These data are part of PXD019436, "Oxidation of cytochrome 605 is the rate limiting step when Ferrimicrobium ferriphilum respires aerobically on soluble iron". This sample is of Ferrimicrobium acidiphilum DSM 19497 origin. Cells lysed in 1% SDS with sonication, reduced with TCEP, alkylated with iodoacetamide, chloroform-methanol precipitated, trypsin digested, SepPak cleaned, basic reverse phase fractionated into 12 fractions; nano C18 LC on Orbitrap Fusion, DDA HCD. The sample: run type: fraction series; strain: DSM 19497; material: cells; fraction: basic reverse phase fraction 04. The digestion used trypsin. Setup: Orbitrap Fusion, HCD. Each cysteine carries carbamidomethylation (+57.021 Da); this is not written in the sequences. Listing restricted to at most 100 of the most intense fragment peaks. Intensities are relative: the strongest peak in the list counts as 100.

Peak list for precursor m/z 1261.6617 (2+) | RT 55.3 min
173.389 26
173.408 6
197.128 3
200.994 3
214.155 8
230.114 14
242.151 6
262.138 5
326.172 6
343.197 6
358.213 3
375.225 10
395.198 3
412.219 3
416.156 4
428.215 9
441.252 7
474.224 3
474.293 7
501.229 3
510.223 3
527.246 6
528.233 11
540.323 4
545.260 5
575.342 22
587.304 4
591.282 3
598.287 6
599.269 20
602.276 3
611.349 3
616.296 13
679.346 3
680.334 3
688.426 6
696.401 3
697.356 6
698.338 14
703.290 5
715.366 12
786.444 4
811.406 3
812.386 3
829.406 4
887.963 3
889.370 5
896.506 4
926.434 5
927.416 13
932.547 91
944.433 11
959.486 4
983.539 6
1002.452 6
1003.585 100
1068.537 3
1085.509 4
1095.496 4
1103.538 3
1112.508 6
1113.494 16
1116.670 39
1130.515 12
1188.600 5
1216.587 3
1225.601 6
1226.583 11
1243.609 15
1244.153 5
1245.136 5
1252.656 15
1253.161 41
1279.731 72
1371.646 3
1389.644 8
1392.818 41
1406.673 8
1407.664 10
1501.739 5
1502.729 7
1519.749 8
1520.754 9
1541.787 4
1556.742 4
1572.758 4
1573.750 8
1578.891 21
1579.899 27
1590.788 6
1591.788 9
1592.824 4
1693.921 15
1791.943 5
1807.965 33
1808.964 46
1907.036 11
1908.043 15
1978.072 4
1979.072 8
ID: QITSDAVNDWLYIAPFITVIDK
How sure: 99%
Error: -0.6 ppm
Explained intensity: 81%
Bonds covered: 17 of 21
Protein: Heme-binding protein A (hbpA, A0A0D8FTQ9)
Precursor neutral mass: 2521.309 Da
Residues whose order the peaks leave open: Q1-I2, S4-D5, P15-F16, D21-K22
Assignments:
- y2, 262.138
- y3, 375.225
- y4, 474.293
- y5, 575.342
- y6, 688.426
- y8, 932.547
- y9, 1003.585
- y10, 1116.670
- y11, 1279.731
- y12, 1392.818
- y13, 1578.891
- y14, 1693.921
- y15, 1807.965
- y16, 1907.036
- y17, 1978.072
- b2, 242.151
- b3, 343.197
- b5, 545.260
- b6, 616.296
- b7, 715.366
- b8, 829.406
- b9, 944.433
- b10, 1130.515
- b11, 1243.609
- b12, 1406.673
- b13, 1519.749
- b14, 1590.788
- b3-17, 326.172
- b4-18, 412.219
- b5-18, 527.246
- b5-17, 528.233
- b6-18, 598.287
- b6-17, 599.269
- b7-18, 697.356
- b7-17, 698.338
- b8-17, 812.386
- b9-17, 927.416
- b10-18, 1112.508
- b10-17, 1113.494
- b11-17, 1226.583
- b12-17, 1389.644
- b13-18, 1501.739
- b13-17, 1502.729
- b14-18, 1572.758
- b14-17, 1573.750
- a2, 214.155
- parent-18^2, 1252.656
- parent-17^2, 1253.161
- internal PFI, 358.213
- internal NDW, 416.156
- b13+i, 1520.754
- y13+i, 1579.899
- b14+i, 1591.788
- y15+i, 1808.964
- y16+i, 1908.043
- y17+i, 1979.072